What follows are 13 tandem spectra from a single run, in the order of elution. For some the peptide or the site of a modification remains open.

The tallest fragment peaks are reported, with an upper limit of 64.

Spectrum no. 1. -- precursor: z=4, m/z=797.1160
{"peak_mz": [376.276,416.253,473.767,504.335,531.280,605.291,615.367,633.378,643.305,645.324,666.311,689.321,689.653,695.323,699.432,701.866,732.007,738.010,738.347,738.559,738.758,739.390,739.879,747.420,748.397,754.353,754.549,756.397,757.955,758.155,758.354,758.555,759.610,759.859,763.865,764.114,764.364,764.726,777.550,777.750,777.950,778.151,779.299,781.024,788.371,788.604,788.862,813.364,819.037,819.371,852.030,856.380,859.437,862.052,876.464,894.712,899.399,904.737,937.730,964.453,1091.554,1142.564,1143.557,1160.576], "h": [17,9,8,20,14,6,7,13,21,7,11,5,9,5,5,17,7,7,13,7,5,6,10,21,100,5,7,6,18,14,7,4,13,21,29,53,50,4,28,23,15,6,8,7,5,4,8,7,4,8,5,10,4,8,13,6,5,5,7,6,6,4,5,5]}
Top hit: [+229.1629]-K[+229.1629]EDDDNNIHC[+57.0215]NNS[+79.9663]SQENEQK[+229.1629] 85%; or [+229.1629]-K[+229.1629]EDDDNNIHC[+57.0215]NNSS[+79.9663]QENEQK[+229.1629] 10%
Positional isomers that this scan does not fully resolve.
Precursor mass error: +0.4 ppm; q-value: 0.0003; Taxon: Plasmodium falciparum; Measured neutral mass: 3184.435 Da
Assigned peaks (best match):
  376.28 y1
  416.25 b3++
  473.77 b4++
  504.34 y2
  531.28 b5++
  605.29 b11+++
  615.37 y3-H2O
  633.38 y3
  643.31 b12+++
  645.32 b7++
  701.87 b8++
  747.42 y4
  859.44 y5-NH3
  876.46 y5
  894.71 b18+++
  964.45 b12++
  1091.55 y7
  1160.58 y8-H3PO4

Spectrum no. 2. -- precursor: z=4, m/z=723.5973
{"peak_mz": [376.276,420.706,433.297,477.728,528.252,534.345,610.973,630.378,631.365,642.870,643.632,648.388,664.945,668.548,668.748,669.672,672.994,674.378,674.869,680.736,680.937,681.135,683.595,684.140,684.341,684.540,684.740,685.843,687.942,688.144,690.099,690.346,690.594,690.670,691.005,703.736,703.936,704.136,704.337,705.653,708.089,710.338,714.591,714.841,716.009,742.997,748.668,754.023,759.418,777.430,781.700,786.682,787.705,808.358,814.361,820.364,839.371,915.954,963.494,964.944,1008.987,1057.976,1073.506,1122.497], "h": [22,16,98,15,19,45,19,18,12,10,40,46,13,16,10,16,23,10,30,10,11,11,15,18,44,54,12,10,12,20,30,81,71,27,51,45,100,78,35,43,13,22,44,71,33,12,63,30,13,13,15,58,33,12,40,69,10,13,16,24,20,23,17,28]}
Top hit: [+229.1629]-SHAGEENTGK[+229.1629]S[+79.9663]YEGEENTGK[+229.1629] 80%
Measured neutral mass: 2890.360 Da
Assigned peaks:
  376.28 y1
  420.71 b6++
  433.30 y2
  477.73 b7++
  528.25 b8++
  534.35 y3
  630.38 y4-H2O
  631.37 y4-NH3
  643.63 b13+++
  648.39 y4
  705.65 b15+++
  748.67 b16+++
  759.42 y5-H2O
  777.43 y5
  786.68 b17+++
  820.36 b18+++
  839.37 b19+++
  915.95 b13-H3PO4++
  963.49 y7
  964.94 b13++
  1008.99 b15-H3PO4++
  1057.98 b15++
  1073.51 b16-H3PO4++
  1122.50 b16++

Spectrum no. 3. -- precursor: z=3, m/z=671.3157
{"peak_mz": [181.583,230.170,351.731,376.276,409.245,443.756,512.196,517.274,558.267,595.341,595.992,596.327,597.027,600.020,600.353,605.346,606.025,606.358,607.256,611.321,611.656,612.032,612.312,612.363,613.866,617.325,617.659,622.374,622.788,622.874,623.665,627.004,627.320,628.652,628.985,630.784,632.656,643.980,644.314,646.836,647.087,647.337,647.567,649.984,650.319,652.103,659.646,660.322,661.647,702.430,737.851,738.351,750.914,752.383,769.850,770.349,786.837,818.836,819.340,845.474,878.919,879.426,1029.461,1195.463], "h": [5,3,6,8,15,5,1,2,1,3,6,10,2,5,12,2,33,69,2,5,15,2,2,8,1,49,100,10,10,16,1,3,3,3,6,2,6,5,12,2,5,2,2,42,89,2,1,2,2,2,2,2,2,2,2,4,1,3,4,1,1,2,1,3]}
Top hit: [+229.1629]-K[+229.1629]DDS[+79.9663]M[+15.9949]EM[+15.9949]NDK[+229.1629] 90%
Precursor mass error: +0.2 ppm; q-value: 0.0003; Taxon: Plasmodium falciparum; Measured neutral mass: 2010.925 Da
Assigned peaks:
  230.17 intact tag
  351.73 b2++
  376.28 y1
  409.25 b3++
  443.76 b4-H3PO4++
  517.27 b5-H3PO4++
  605.35 y3
  630.78 b6++
  649.98 parent-CH4SO+++
  650.32 parent-CH4SO+++ iso1
  752.38 y4
  769.85 b9-H3PO4++
  818.84 b9++
  819.34 b9++ iso1
  1195.46 y7

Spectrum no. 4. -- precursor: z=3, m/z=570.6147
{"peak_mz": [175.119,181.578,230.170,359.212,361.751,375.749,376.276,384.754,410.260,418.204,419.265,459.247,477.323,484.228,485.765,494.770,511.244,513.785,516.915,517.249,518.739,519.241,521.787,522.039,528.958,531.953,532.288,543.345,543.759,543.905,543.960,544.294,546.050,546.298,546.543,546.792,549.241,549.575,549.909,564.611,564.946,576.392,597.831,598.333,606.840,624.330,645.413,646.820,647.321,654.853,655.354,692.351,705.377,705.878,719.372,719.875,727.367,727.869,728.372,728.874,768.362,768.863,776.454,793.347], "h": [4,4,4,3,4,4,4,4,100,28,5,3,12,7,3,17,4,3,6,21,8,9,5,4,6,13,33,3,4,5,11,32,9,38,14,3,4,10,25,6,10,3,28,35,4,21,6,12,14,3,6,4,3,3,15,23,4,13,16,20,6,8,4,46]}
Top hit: [+229.1629]-K[+229.1629]YS[+79.9663]PYDNER 98%
Precursor mass error: -0.3 ppm; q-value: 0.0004; Taxon: Plasmodium falciparum; Measured neutral mass: 1708.822 Da
Assigned peaks:
  175.12 y1
  230.17 intact tag
  375.75 b2++
  410.26 b3-H3PO4++
  418.20 y3
  459.25 b3++
  564.61 parent-H2O+++
  564.95 parent-H2O+++ iso1
  597.83 b6-H3PO4++
  598.33 b6-H3PO4++ iso1
  646.82 b6++
  647.32 b6++ iso1
  654.85 b7-H3PO4++
  719.37 b8-H3PO4++
  719.88 b8-H3PO4++ iso1
  768.36 b8++
  768.86 b8++ iso1
  793.35 y6

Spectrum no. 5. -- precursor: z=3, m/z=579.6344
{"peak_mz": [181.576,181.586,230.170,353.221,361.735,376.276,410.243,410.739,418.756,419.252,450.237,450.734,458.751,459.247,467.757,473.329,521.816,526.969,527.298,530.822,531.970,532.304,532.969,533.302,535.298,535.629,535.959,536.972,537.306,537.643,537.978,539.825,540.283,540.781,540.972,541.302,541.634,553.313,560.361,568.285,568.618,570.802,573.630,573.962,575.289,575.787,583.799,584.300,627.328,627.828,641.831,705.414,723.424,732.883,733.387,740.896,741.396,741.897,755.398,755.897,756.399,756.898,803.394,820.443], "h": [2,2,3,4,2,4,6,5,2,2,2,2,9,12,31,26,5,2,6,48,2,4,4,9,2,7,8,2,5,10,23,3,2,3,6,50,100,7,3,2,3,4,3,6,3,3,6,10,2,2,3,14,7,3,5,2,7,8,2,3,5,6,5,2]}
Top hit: [+229.1629]-RYRNDYS[+79.9663]PK[+229.1629] 99%
Precursor mass error: +0.1 ppm; Taxon: Plasmodium falciparum; Measured neutral mass: 1735.881 Da
Assigned peaks:
  230.17 intact tag
  353.22 b3++
  376.28 y1
  410.24 b4++
  458.75 b5-H2O++
  459.25 b5-NH3++
  467.76 b5++
  473.33 y2
  532.30 b2-NH3
  540.28 b6-H2O++
  540.78 b6-NH3++
  573.63 parent-H2O+++
  573.96 parent-NH3+++
  583.80 b7-H3PO4++
  627.33 y8-H3PO4++
  627.83 y8-H3PO4++ iso1
  705.41 y4-H3PO4
  803.39 y4
  820.44 y5-H3PO4

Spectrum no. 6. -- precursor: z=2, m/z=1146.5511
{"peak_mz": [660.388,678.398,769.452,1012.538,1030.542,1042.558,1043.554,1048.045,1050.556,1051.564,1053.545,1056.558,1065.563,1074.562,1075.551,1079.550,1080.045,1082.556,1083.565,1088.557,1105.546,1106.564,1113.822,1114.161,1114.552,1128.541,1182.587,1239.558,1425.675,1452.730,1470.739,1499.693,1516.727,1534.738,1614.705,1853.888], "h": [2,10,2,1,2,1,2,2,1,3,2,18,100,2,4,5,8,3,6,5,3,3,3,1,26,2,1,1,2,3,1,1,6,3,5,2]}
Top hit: [+229.1629]-RLSNS[+79.9663]NEELM[+15.9949]DNTSK[+229.1629] 50%; or [+229.1629]-RLS[+79.9663]NSNEELM[+15.9949]DNTSK[+229.1629] 40%
Positional isomers that this scan does not fully resolve.
Taxon: Plasmodium falciparum; Measured neutral mass: 2291.088 Da
Assigned peaks (best match):
  660.39 y4-H2O
  678.40 y4
  769.45 b5-H3PO4
  1012.54 b7-H3PO4
  1053.55 y7
  1114.55 parent-CH4SO++
  1182.59 y8
  1239.56 b8
  1425.68 y10
  1516.73 b11-H3PO4
  1614.71 b11

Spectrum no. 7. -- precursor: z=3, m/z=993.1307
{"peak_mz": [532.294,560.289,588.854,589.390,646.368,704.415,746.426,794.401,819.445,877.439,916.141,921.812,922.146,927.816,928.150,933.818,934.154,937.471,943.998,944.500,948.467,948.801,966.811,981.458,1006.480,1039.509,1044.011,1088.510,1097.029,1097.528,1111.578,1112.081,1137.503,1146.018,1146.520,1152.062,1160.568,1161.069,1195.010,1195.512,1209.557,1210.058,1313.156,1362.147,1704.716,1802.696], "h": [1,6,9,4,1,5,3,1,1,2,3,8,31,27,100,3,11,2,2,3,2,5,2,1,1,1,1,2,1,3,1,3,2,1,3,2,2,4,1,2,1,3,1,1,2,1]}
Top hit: [+229.1629]-SNEPHT[+79.9663]ETNS[+79.9663]SIDK[+229.1629]DDVNK[+229.1629] 60%; or [+229.1629]-SNEPHT[+79.9663]ET[+79.9663]NSSIDK[+229.1629]DDVNK[+229.1629] 20%; or [+229.1629]-SNEPHT[+79.9663]ETNSS[+79.9663]IDK[+229.1629]DDVNK[+229.1629] 10%
Positional isomers that this scan does not fully resolve.
Taxon: Plasmodium falciparum; Measured neutral mass: 2976.370 Da
Assigned peaks (best match):
  532.29 a3
  560.29 b3
  588.85 y6++
  589.39 y3
  646.37 y7++
  704.42 y4
  746.43 y9++
  794.40 b5
  819.45 y5
  877.44 b6-H3PO4
  937.47 y12++
  1006.48 b7-H3PO4
  1088.51 b15-H3PO4++
  1137.50 b15++
  1146.02 b16-H3PO4++
  1146.52 b16-H3PO4++ iso1
  1160.57 y16-H3PO4++
  1161.07 y16-H3PO4++ iso1
  1195.01 b16++
  1195.51 b16++ iso1
  1209.56 y16++
  1210.06 y16++ iso1

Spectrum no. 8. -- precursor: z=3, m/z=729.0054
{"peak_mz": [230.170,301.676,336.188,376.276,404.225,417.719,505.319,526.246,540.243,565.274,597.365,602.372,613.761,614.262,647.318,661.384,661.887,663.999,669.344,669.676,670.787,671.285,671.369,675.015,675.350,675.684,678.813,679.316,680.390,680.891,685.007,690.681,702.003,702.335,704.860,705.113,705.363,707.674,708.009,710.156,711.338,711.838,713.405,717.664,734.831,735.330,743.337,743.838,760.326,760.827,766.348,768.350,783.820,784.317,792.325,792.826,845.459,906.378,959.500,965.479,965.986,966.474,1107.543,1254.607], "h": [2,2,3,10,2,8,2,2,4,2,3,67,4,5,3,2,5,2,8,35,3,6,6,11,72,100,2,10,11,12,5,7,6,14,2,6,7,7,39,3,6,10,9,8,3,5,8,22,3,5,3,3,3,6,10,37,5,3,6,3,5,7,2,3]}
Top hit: [+229.1629]-S[+79.9663]RESYFM[+15.9949]NNEPEK[+229.1629] 90%; or [+229.1629]-SRES[+79.9663]YFM[+15.9949]NNEPEK[+229.1629] 10%
Positional isomers that this scan does not fully resolve.
Precursor mass error: -0.9 ppm; Taxon: Plasmodium falciparum; Measured neutral mass: 2183.994 Da
Assigned peaks (best match):
  230.17 intact tag
  336.19 b4-H3PO4++
  376.28 y1
  417.72 b5-H3PO4++
  505.32 y2
  540.24 b6++
  602.37 y3
  613.76 b7++
  614.26 b7++ iso1
  670.79 b8++
  671.37 b4-H3PO4
  678.81 b9-H3PO4++
  707.67 parent-CH4SO+++
  713.41 y4-H2O
  743.34 b10-H3PO4++
  743.84 y10-NH3++
  783.82 b10-NH3++
  792.33 b10++
  845.46 y5
  959.50 y6

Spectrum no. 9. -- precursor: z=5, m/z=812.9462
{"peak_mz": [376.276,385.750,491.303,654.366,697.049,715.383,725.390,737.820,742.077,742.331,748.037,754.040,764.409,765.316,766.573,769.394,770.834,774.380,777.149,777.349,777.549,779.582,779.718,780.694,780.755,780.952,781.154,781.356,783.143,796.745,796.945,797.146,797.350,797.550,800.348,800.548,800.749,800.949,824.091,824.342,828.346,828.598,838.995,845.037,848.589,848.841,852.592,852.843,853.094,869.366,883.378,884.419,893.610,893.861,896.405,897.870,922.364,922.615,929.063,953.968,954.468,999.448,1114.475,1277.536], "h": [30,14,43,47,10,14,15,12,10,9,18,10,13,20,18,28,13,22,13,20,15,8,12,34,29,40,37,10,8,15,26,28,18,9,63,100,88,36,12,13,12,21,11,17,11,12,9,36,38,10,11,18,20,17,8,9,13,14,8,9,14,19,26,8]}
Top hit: [+229.1629]-K[+229.1629]NS[+79.9663]YSLNSDNNNDHM[+15.9949]QDDHYDDDDYDK[+229.1629] 70%; or [+229.1629]-K[+229.1629]NSYS[+79.9663]LNSDNNNDHM[+15.9949]QDDHYDDDDYDK[+229.1629] 15%
Positional isomers that this scan does not fully resolve.
Taxon: Plasmodium falciparum; Measured neutral mass: 4059.695 Da
Assigned peaks (best match):
  376.28 y1
  385.75 b3-H3PO4++
  491.30 y2
  654.37 y3
  725.39 b9-H3PO4++
  765.32 y10++
  769.39 y4
  774.38 b9++
  884.42 y5
  953.97 b13-H3PO4++
  954.47 b13-H3PO4++ iso1
  999.45 y6
  1114.48 y7
  1277.54 y8

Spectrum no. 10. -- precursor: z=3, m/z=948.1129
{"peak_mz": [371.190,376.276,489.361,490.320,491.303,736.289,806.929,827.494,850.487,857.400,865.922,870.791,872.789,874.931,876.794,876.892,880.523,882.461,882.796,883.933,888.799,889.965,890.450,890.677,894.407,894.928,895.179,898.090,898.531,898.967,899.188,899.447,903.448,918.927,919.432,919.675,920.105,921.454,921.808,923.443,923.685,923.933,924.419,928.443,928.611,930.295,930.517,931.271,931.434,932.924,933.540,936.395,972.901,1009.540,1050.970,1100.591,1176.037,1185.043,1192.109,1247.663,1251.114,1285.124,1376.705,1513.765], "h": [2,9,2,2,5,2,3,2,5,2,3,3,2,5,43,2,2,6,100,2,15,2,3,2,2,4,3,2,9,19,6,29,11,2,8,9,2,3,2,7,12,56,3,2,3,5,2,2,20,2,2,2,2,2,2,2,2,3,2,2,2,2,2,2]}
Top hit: [+229.1629]-S[+79.9663]NSEK[+229.1629]S[+79.9663]SQEFSDASNHIK[+229.1629] 25%; or [+229.1629]-S[+79.9663]NSEK[+229.1629]SS[+79.9663]QEFSDASNHIK[+229.1629] 20%; or [+229.1629]-SNS[+79.9663]EK[+229.1629]S[+79.9663]SQEFSDASNHIK[+229.1629] 20%; or [+229.1629]-SNS[+79.9663]EK[+229.1629]SS[+79.9663]QEFSDASNHIK[+229.1629] 15%
Positional isomers that this scan does not fully resolve.
Measured neutral mass: 2841.317 Da
Assigned peaks (best match):
  376.28 y1
  489.36 y2
  827.49 y5
  880.52 y6-H2O
  898.53 y6
  972.90 b12++
  1009.54 y14-H3PO4++
  1100.59 y8
  1185.04 b17-H3PO4++
  1247.66 y9
  1376.71 y10

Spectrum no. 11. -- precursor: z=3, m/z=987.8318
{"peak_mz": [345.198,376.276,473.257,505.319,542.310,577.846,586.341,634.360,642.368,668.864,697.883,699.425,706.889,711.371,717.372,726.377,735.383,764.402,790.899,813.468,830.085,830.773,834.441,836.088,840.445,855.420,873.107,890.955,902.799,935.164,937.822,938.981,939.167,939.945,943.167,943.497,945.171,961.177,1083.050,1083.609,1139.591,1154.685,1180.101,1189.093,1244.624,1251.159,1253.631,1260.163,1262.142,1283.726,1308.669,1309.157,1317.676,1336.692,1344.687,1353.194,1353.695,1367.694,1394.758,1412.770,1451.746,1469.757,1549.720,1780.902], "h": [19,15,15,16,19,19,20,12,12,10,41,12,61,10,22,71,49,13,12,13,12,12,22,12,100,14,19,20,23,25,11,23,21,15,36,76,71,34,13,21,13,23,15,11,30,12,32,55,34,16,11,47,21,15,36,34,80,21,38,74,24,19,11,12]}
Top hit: [+229.1629]-DGAIINNRPS[+79.9663]SDEEYK[+229.1629]EEK[+229.1629] 50%; or [+229.1629]-DGAIINNRPSS[+79.9663]DEEYK[+229.1629]EEK[+229.1629] 50%
Positional isomers that this scan does not fully resolve.
Taxon: Plasmodium falciparum; Measured neutral mass: 2960.474 Da
Assigned peaks (best match):
  345.20 b1
  376.28 y1
  473.26 b3
  505.32 y2
  542.31 b8++
  577.85 y5++
  586.34 b4
  634.36 y3
  642.37 y6++
  668.86 b11-H3PO4++
  697.88 y7-H2O++
  699.43 b5
  706.89 y7++
  726.38 b12-H3PO4++
  764.40 y8++
  790.90 b13-H3PO4++
  813.47 b6
  855.42 b14-H3PO4++
  873.11 y18+++
  890.96 y11-H3PO4++
  939.95 y11++
  1083.05 y14-H3PO4++
  1083.61 b8
  1139.59 y15-H3PO4++
  1154.69 y5
  1180.10 b17-H3PO4++
  1244.62 b18-H3PO4++
  1260.16 y18-H3PO4++
  1283.73 y6
  1309.16 y18++
  1394.76 y7-H2O
  1412.77 y7
  1451.75 b12-H3PO4
  1549.72 b12
  1780.90 y11-H3PO4

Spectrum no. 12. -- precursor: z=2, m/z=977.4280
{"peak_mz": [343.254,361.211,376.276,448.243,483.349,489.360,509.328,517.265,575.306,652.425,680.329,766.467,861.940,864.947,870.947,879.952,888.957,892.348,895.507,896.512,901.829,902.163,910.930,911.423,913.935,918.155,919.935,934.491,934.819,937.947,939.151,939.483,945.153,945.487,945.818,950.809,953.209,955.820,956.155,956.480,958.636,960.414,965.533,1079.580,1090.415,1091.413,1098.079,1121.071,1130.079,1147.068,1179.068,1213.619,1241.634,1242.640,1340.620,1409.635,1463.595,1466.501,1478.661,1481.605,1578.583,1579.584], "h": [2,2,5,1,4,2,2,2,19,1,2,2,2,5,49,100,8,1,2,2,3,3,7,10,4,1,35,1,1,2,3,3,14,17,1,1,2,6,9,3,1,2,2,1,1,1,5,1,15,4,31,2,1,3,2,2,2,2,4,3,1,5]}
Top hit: [+229.1629]-MSS[+79.9663]YNS[+79.9663]ENYIK[+229.1629] 85%
Precursor mass error: +0.8 ppm; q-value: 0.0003; Taxon: Plasmodium falciparum; Measured neutral mass: 1952.841 Da
Assigned peaks:
  361.21 b1
  376.28 y1
  448.24 b2
  489.36 y2
  517.27 b3-H3PO4
  652.43 y3
  680.33 b4-H3PO4
  766.47 y4
  892.35 b5
  895.51 y5
  896.51 y5 iso1
  1090.42 b7-H3PO4
  1091.41 b7-H3PO4 iso1
  1241.63 y8-H3PO4
  1578.58 b10

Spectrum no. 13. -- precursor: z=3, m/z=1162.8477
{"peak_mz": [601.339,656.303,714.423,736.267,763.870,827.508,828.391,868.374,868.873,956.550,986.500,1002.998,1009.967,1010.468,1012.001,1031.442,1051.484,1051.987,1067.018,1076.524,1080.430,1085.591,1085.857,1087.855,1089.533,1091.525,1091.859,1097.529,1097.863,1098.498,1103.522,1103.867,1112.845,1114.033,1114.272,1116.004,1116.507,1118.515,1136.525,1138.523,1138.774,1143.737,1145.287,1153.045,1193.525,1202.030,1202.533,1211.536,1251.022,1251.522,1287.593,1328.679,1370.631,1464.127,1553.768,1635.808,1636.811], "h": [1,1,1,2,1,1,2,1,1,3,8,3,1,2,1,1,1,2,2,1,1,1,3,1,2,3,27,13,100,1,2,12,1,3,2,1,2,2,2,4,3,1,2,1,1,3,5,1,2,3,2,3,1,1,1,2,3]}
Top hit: [+229.1629]-LEEIIEENES[+79.9663]HTERT[+79.9663]EGDNFMMSK[+229.1629] 75%; or [+229.1629]-LEEIIEENESHT[+79.9663]ERT[+79.9663]EGDNFMMSK[+229.1629] 25%
Positional isomers that this scan does not fully resolve.
Taxon: Plasmodium falciparum; Measured neutral mass: 3485.521 Da
Assigned peaks (best match):
  601.34 b3
  714.42 b4
  763.87 y11-H3PO4++
  827.51 b5
  828.39 y12-H3PO4++
  868.37 y12-H2O++
  868.87 y12-NH3++
  956.55 b6
  986.50 y6
  1009.97 b14++
  1010.47 b14++ iso1
  1051.48 b15-H3PO4++
  1051.99 b15-H3PO4++ iso1
  1085.59 b7
  1116.00 b16-H3PO4++
  1116.51 b16-H3PO4++ iso1
  1202.03 b18-H3PO4++
  1202.53 b18-H3PO4++ iso1
  1251.02 b18++
  1251.52 b18++ iso1
  1287.59 y9
  1328.68 b9
  1370.63 y10-H3PO4
  1635.81 b12-H3PO4
  1636.81 b12-H3PO4 iso1

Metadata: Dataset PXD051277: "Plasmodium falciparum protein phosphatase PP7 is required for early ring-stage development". organism=Plasmodium falciparum 3D7. Conditions of this sample: strain: 3D7 DiCre PP7-HA:loxP; material: schizonts (saponin-lysed parasite pellet); medium: RPMI 1640 with Albumax II in human erythrocytes; extract: SMOAC phosphopeptide enrichment, basic reversed-phase fractionation; tmt channels: vehicle (DMSO) vs rapamycin-induced PP7 disruption, 5 each; fraction: fraction 4. enzyme=trypsin. Fragment spectra were generated by CID and measured on Orbitrap Eclipse.